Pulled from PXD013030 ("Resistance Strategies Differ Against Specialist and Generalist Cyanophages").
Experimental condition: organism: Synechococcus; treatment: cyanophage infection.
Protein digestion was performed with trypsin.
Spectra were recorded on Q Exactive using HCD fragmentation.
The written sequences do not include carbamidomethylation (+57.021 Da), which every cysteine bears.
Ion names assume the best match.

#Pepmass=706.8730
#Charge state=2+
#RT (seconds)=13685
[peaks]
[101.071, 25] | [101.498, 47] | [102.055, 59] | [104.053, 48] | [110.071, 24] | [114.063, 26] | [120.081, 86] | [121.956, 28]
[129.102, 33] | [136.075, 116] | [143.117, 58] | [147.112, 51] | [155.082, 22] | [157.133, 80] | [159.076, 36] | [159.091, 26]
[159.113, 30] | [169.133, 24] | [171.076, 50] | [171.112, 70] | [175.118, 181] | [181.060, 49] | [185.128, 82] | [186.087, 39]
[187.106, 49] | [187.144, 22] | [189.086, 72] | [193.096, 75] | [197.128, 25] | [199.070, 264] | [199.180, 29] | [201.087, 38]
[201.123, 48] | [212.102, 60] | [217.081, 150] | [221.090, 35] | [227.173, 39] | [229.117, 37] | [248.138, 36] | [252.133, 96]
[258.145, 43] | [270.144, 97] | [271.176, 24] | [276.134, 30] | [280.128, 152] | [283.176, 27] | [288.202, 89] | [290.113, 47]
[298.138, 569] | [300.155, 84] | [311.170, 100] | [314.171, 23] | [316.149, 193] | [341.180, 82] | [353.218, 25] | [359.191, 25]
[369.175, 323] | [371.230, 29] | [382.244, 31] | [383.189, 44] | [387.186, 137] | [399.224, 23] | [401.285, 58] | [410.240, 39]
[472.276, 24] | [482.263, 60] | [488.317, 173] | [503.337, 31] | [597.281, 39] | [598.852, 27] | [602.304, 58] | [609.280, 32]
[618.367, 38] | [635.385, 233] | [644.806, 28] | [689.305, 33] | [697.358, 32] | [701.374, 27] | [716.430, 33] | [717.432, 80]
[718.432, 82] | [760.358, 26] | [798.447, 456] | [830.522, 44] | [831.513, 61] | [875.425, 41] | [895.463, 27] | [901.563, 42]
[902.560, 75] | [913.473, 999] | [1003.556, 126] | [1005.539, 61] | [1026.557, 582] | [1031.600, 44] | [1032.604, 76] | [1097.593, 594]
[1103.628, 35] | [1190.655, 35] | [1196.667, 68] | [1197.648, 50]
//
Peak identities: no ion series assigned
Hits: unknown